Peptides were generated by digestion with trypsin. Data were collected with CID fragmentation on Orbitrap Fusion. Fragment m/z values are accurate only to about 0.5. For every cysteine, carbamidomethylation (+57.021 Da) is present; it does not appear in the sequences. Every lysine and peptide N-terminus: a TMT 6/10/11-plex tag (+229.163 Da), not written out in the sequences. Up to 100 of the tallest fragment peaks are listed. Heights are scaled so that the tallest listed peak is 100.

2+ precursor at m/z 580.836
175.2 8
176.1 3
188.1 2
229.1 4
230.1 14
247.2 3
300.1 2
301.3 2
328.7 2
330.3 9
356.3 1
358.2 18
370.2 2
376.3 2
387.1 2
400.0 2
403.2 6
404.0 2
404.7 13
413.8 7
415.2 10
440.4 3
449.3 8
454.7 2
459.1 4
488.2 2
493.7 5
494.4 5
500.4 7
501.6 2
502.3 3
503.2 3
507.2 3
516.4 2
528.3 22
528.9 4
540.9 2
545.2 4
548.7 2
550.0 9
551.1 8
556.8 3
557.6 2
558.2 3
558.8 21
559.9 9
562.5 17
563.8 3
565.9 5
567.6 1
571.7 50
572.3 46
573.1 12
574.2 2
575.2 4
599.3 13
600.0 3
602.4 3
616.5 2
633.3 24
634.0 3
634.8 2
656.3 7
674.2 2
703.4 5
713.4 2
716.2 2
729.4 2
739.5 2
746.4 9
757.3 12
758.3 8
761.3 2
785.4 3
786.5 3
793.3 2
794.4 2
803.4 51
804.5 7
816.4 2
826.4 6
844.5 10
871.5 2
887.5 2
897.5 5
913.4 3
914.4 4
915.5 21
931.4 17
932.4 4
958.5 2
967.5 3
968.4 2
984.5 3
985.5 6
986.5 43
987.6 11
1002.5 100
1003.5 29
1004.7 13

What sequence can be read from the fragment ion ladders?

The precursor ion (m/z 580.836, charge 2+) has a neutral mass of 1159.657 Da.

The y series is read from the C-terminus and starts from water plus a proton (19.018):
y1 175.2: +156.2 = R
y? 562.5: +387.3 = residues left unassigned
y? 633.3: +70.8 = A
y? 746.4: +113.1 = L/I
y? 803.4: +57.0 = G
Mass difference, last y ion to MH+: 357.3 = Q with the terminal +229.16

In the b series, reading runs from the N-terminus and begins at a proton (1.007):
b1 358.2: +357.2 = Q with the terminal +229.16
b2 415.2: +57.0 = G
b3 528.3: +113.1 = L/I
b4 599.3: +71.0 = A
b5 656.3: +57.0 = G
b6 757.3: +101.0 = T
b7 844.5: +87.2 = S
b8 915.5: +71.0 = A
b9 986.5: +71.0 = A
Mass difference, last b ion to MH+ minus H2O: 156.2 = R

matched_peptide = QGIAGTSAAR; calculated_mass = 1159.651 Da. The ladders do not distinguish L from I.

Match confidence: firm
Marked peaks:
y1+ 175.2
y2-NH3+ 229.1
y3-NH3+ 300.1
a1+ 330.3
b1+ 358.2
b2+ 415.2
y5-NH3+ 488.2
b3+ 528.3
y6-NH3+ 545.2
y6+ 562.5
precursor-H2O++ 571.7
b4+ 599.3
y7+ 633.3
b5+ 656.3
b6-H2O+ 739.5
y8+ 746.4
b6+ 757.3
y9-H2O+ 785.4
y9+ 803.4
y9+ iso1 804.5
b7-H2O+ 826.4
b7+ 844.5
b8-H2O+ 897.5
b8+ 915.5
a9+ 958.5
b9+ 986.5
b9+ iso1 987.6